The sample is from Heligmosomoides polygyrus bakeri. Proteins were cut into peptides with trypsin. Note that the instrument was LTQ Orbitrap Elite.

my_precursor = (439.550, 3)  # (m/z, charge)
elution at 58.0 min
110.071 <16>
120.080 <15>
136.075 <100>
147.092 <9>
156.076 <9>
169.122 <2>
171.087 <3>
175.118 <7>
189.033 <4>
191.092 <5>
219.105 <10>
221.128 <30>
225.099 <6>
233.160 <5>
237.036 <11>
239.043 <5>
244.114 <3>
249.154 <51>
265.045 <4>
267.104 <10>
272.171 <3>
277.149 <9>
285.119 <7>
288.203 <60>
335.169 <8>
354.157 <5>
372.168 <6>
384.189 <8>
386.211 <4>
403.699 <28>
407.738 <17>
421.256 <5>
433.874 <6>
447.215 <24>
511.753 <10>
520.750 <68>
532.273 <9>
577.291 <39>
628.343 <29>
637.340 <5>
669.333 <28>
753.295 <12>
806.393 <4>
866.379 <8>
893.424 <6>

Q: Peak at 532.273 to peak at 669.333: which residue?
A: The gap amounts to 137.060; the matching residue is histidine (H) at residue mass 137.059.

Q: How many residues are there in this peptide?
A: Number of residues: 10.

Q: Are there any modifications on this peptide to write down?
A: Yes. Mods: deamidation on Q7.

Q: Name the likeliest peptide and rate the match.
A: YLFSHHQ[+0.9840]DLR 98%

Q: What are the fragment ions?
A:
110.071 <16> [immonium H]
120.080 <15> [immonium F]
136.075 <100> [immonium Y]
147.092 <9> [n/a]
156.076 <9> [n/a]
169.122 <2> [n/a]
171.087 <3> [n/a]
175.118 <7> [y1]
189.033 <4> [n/a]
191.092 <5> [n/a]
219.105 <10> [n/a]
221.128 <30> [n/a]
225.099 <6> [int SH]
233.160 <5> [n/a]
237.036 <11> [n/a]
239.043 <5> [n/a]
244.114 <3> [n/a]
249.154 <51> [n/a]
265.045 <4> [n/a]
267.104 <10> [n/a]
272.171 <3> [n/a]
277.149 <9> [n/a]
285.119 <7> [n/a]
288.203 <60> [y2]
335.169 <8> [y5^2]
354.157 <5> [int FSH-H2O]
372.168 <6> [int FSH]
384.189 <8> [b6-H2O^2]
386.211 <4> [n/a]
403.699 <28> [y6^2]
407.738 <17> [n/a]
421.256 <5> [n/a]
433.874 <6> [p-NH3^3]
447.215 <24> [y7^2]
511.753 <10> [n/a]
520.750 <68> [y8^2]
532.273 <9> [y4]
577.291 <39> [y9^2]
628.343 <29> [n/a]
637.340 <5> [n/a]
669.333 <28> [y5]
753.295 <12> [n/a]
806.393 <4> [y6]
866.379 <8> [n/a]
893.424 <6> [y7]

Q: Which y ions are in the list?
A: y1, y2, y4, y5, y6, y7, y8 and y9.